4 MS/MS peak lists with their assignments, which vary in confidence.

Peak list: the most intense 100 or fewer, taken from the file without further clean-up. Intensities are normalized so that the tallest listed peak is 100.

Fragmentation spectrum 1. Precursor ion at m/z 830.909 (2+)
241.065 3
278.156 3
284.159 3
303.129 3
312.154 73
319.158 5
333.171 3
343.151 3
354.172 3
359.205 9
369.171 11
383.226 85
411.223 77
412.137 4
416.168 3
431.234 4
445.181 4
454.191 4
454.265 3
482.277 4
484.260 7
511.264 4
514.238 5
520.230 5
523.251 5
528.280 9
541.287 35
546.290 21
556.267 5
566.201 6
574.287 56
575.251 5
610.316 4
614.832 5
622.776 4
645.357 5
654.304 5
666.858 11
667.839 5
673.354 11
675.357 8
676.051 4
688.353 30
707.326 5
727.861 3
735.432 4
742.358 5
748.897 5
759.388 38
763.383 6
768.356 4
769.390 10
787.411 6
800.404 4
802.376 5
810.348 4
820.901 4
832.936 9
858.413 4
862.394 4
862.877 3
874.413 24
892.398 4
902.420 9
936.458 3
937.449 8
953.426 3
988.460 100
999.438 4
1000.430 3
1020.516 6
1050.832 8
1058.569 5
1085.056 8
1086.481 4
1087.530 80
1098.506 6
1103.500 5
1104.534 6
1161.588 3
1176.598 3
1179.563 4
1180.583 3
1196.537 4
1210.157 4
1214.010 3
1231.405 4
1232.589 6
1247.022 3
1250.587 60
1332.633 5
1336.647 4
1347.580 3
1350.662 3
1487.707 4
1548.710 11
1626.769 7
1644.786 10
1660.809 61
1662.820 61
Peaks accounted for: 484.260 is y(4); 541.287 is y(5) +G; 688.353 is y(6) +F; 759.388 is y(7) +A; 874.413 is y(8) +D; 988.460 is y(9) +N; 1087.530 is y(10) +V; 1250.587 is y(11) +Y; 312.154 is b(3) +[Delta:H(2)C(2)]-LGD; 411.223 is b(4) +V; 574.287 is b(5) +Y; 673.354 is b(6) +V; 787.411 is b(7) +N; 902.420 is b(8) +D; 742.358 is y(7)-NH3; 1232.589 is y(11)-H2O; 556.267 is b(5)-H2O; 769.390 is b(7)-H2O; 1103.500 is b(10)-NH3; 284.159 is a(3); 383.226 is a(4); 546.290 is a(5); 645.357 is a(6); 1660.809 is precursor
Leading candidate: [Delta:H(2)C(2)]-LGDVYVNDAFGTAHR - fairly confident, 90%

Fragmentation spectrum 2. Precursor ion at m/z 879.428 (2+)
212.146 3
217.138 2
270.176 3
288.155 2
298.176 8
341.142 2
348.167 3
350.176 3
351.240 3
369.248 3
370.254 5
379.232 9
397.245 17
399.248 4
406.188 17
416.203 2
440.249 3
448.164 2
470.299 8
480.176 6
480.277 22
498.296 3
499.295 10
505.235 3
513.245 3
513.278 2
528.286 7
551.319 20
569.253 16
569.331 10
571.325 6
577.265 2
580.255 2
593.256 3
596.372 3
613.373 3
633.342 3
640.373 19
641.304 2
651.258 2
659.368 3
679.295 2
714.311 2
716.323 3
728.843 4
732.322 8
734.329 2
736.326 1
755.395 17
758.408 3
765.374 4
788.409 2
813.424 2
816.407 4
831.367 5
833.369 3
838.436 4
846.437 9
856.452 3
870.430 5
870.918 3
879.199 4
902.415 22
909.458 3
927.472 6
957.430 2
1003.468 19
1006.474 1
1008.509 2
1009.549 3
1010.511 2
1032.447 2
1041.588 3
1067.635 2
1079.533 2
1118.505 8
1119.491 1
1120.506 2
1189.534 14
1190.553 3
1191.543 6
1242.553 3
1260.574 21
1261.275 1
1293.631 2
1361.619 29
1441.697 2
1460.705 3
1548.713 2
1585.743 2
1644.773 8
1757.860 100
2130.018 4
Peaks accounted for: 406.188 is y(3) +C[Carbamidomethyl]AR; 569.253 is y(4) +Y; 732.322 is y(5) +Y; 831.367 is y(6) +V; 902.415 is y(7) +A; 1003.468 is y(8) +T; 1118.505 is y(9) +D; 1189.534 is y(10) +A; 1644.773 is y(15); 288.155 is b(3) +LSS; 569.331 is b(6) +VT[Dehydrated]V; 640.373 is b(7) +A; 755.395 is b(8) +D; 856.452 is b(9) +T; 927.472 is b(10) +A; 551.319 is b(6)-H2O; 838.436 is b(9)-H2O; 909.458 is b(10)-H2O; 870.430 is precursor-H2O(2+); 870.918 is precursor-NH3(2+); 1757.860 is precursor
Leading candidate: LSSVT[Dehydrated]VADTAVYYC[Carbamidomethyl]AR - leaning, 70%

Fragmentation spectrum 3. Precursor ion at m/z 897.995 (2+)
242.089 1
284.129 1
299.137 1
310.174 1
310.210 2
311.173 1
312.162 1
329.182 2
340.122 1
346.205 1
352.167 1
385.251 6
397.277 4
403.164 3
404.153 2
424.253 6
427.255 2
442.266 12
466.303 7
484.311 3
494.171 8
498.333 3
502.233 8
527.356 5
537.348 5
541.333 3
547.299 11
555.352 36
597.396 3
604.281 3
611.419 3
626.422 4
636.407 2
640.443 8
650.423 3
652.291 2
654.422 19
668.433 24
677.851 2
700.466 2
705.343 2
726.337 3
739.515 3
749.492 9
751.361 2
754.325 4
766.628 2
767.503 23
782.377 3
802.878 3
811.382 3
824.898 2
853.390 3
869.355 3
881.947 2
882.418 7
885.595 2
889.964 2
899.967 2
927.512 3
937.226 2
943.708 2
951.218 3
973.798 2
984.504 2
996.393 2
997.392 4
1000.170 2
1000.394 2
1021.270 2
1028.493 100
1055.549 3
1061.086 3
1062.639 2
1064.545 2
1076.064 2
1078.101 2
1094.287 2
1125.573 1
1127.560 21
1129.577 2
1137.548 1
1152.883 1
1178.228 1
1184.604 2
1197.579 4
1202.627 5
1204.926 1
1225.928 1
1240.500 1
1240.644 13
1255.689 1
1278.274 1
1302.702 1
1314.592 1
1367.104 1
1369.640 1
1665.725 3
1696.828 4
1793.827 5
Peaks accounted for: 346.205 is y(3) +AKQ; 705.343 is y(6) +TEE; 1028.493 is y(9) +PPE; 1127.560 is y(10) +V; 1240.644 is y(11) +L; 442.266 is b(5); 555.352 is b(6) +L; 668.433 is b(7) +L; 767.503 is b(8) +V; 329.182 is y(3)-NH3; 424.253 is b(5)-H2O; 650.423 is b(7)-H2O; 749.492 is b(8)-H2O; 527.356 is a(6); 640.443 is a(7)
Leading candidate: GIISALLVPPETEEAKQ - fairly confident, 90%

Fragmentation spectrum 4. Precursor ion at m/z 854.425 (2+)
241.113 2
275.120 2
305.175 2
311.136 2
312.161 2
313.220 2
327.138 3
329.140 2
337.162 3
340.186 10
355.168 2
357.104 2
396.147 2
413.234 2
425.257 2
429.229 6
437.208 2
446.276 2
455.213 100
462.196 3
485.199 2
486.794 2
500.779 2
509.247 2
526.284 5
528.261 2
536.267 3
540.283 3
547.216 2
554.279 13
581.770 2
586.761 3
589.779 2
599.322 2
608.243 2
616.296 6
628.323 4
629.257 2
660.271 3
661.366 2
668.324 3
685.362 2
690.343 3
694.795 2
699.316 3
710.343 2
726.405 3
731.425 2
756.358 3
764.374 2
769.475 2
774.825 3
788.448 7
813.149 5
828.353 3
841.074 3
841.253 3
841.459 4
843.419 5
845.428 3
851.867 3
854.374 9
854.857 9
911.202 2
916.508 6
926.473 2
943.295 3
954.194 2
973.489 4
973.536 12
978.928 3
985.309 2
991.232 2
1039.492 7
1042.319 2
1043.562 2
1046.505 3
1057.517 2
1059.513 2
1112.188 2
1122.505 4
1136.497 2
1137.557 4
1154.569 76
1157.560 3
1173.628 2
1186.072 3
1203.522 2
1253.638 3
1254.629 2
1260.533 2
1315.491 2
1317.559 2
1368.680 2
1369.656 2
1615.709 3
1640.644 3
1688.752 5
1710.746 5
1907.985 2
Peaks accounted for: 616.296 is y(6); 843.419 is y(8) +NI; 1057.517 is y(10) +DV; 1154.569 is y(11) +P; 1253.638 is y(12) +V; 1368.680 is y(13) +D; 340.186 is b(3) +[Delta:H(2)C(2)]-VDV; 455.213 is b(4) +D; 554.279 is b(5) +V; 1039.492 is y(10)-H2O; 1137.557 is y(11)-NH3; 437.208 is b(4)-H2O; 536.267 is b(5)-H2O; 526.284 is a(5); 845.428 is precursor-H2O(2+); 668.324 is int PDVNIE
Leading candidate: [Delta:H(2)C(2)]-VDVDVPDVNIEGPDAK - tentative, 40%

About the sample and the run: Organism: Homo sapiens. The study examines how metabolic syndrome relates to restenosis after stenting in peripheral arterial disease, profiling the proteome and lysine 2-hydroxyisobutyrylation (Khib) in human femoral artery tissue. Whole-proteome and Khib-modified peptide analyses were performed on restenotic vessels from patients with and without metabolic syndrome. The digesting enzyme was trypsin. Spectrometer: timsTOF Pro. Processing: isotope clusters collapsed and converted to charge 1; other peaks left as measured.